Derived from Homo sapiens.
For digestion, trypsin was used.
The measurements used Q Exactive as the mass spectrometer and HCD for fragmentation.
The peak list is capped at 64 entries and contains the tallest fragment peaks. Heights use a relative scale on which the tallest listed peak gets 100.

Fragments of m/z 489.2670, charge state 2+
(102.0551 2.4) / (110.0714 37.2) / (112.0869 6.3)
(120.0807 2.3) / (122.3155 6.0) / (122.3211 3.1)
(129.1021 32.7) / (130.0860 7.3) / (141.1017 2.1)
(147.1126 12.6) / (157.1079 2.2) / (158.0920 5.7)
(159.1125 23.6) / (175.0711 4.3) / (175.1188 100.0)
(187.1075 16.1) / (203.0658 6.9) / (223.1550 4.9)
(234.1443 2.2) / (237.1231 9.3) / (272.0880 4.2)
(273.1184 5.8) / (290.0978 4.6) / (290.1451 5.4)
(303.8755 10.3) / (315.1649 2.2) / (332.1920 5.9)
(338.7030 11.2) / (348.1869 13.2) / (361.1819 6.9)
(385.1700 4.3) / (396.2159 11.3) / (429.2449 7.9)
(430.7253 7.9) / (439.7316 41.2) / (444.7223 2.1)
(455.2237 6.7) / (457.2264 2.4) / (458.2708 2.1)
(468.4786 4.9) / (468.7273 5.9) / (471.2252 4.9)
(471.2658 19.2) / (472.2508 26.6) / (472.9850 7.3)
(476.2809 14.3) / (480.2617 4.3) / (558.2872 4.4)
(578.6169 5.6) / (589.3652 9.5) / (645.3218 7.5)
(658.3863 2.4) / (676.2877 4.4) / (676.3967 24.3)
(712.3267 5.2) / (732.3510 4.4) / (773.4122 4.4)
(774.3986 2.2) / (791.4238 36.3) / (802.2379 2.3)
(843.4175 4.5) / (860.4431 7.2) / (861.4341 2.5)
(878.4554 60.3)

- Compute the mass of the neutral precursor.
  By the relation M = (m/z − 1.00728) × 2, M is 976.519 Da.

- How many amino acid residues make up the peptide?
  Residues: 9.

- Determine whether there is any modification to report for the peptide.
  None.

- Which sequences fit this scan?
  VSDSLKNSK
ID confidence: firm

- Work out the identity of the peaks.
  878.4554 = y8; 439.7316 = y8 2+; 791.4238 = y7; 129.1021 = y1-H2O; 676.3967 = y6; 159.1125 = a2; 187.1075 = b2; 476.2809 = y4; 348.1869 = y3; 147.1126 = y1; 396.2159 = y7 2+; 338.7030 = y6 2+; 589.3652 = y5; 430.7253 = y8-H2O 2+; 130.0860 = y1-NH3; 860.4431 = y8-H2O; 203.0658 = internal SD; 290.0978 = internal SDS; 773.4122 = y7-H2O; 480.2617 = prec-H2O 2+; 175.0711 = internal SD-CO; 272.0880 = internal SDS-H2O; 861.4341 = y8-NH3; 658.3863 = y6-H2O; 774.3986 = y7-NH3; 234.1443 = y2; 458.2708 = y4-H2O

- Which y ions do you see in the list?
  y1, y2, y3, y4, y5, y6, y7 and y8.

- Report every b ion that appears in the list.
  b2.

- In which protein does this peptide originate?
  Early endosome antigen 1 (EEA1, Q15075), residues 865 to 873.